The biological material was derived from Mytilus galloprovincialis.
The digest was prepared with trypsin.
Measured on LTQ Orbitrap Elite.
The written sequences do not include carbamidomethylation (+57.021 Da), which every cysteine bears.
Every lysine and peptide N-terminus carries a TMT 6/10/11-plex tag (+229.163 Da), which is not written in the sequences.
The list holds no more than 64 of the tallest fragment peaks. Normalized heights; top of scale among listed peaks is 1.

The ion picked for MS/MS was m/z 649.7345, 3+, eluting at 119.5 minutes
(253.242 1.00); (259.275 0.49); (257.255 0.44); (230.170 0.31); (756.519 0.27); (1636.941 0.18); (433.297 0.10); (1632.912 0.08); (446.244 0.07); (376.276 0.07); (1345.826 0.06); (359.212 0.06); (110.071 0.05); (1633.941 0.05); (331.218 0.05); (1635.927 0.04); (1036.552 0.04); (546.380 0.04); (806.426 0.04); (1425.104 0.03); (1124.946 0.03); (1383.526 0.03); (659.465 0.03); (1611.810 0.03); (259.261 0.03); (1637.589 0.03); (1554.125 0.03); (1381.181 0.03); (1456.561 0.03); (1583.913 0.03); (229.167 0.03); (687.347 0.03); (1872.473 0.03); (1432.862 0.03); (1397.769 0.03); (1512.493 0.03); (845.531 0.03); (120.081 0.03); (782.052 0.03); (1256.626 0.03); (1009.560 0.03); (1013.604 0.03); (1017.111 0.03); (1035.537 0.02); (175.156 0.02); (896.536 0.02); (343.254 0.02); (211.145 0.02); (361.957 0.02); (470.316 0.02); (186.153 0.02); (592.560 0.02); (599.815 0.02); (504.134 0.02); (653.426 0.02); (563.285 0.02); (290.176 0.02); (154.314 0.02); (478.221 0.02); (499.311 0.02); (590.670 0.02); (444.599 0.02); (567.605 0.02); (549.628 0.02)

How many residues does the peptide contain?
The peptide is 12 residues long.

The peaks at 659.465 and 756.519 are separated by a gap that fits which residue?
The step is 97.054; proline (P) has residue mass 97.053 and matches it.

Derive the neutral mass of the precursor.
1946.182 Da, the result of (m/z minus 1.00728) times 3.

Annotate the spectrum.
y1 (376.276) | y2 (433.297) | y3 (546.380) | y4 (659.465) | y5 (756.519) | b1 (359.212) | b2 (446.244) | b5 (687.347) | a1 (331.218) | immonium F (120.081) | cleaved tag (230.170)

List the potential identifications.
ESPGSFKPLIGK
Posterior probability: 99%